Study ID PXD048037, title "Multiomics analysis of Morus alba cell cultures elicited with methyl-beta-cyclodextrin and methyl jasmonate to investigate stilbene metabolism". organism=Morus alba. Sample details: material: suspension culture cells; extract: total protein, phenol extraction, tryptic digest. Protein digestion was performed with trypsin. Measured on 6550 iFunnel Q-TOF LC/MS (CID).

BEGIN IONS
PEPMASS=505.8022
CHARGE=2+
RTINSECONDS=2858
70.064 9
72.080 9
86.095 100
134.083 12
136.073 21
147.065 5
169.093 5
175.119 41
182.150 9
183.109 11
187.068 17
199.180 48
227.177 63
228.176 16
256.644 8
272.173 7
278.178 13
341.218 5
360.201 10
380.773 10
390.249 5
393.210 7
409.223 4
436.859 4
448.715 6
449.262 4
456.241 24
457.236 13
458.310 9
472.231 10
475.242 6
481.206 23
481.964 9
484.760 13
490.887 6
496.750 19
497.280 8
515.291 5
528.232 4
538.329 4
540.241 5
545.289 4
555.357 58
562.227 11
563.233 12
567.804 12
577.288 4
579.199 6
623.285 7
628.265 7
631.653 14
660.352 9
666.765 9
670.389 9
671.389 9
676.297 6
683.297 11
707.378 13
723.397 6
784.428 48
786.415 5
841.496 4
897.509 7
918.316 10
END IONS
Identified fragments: 175.119 (y1) | 458.310 (y4) | 555.357 (y5) | 670.389 (y6) | 784.428 (y7) | 897.509 (y8) | 449.262 (y8²⁺) | 227.177 (b2) | 341.218 (b3) | 456.241 (b4) | 723.397 (b7) | 538.329 (y5-NH3) | 199.180 (a2) | 497.280 (p-NH3²⁺) | 70.064 (Imm-P) | 86.095 (Imm-L/I)
Candidate: ILNDPGILR
Posterior probability: 99%
Mods: none
Chemical formula: C45H79N13O13
Error: -2.2 ppm
Matched intensity: 50%
Backbone bonds with an ion: 7 of 8
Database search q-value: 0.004
Precursor neutral mass: 1009.590 Da
Specificity: one end was not made by the enzyme